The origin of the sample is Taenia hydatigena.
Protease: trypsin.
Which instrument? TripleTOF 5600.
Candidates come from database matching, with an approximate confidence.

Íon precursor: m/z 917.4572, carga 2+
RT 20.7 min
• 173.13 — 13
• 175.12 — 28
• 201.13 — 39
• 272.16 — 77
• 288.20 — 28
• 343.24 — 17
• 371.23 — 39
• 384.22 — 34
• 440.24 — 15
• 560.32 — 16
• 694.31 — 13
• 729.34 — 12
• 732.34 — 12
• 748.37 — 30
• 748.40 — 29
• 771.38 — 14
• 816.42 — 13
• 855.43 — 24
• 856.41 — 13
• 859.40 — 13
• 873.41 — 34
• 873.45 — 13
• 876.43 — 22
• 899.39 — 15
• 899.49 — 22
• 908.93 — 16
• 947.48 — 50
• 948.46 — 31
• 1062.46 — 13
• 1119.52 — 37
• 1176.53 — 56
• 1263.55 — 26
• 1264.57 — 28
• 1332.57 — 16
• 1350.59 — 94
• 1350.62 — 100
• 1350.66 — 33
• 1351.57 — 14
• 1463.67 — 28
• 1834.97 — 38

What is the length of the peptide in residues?
Its length is 19 residues.

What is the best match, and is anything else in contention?
SIAVLSSGGDAQGMNSAIR, near certain

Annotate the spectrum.
173.13 -> a(2) | 175.12 -> y(1) | 201.13 -> b(2) | 272.16 -> b(3) | 288.20 -> y(2) | 343.24 -> a(4) | 371.23 -> b(4) | 560.32 -> y(5) | 732.34 -> y(15)(2+) | 748.37 -> y(7) | 859.40 -> y(8)-NH3 | 876.43 -> y(8) | 908.93 -> parent-NH3(2+) | 947.48 -> y(9) | 1119.52 -> y(11) | 1176.53 -> y(12) | 1263.55 -> y(13) | 1332.57 -> y(14)-H2O | 1350.62 -> y(14) | 1463.67 -> y(15)

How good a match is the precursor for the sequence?
Expected m/z 917.4598; deviation -2.8 ppm.

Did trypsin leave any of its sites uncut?
Count: 0.

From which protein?
ATP-dependent 6-phosphofructokinase (TcWFU_007642, A0ABR4Q0I3, Taenia crassiceps), residues 55 to 73 (shared; other genes: 1).

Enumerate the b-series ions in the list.
b2, b3 and b4.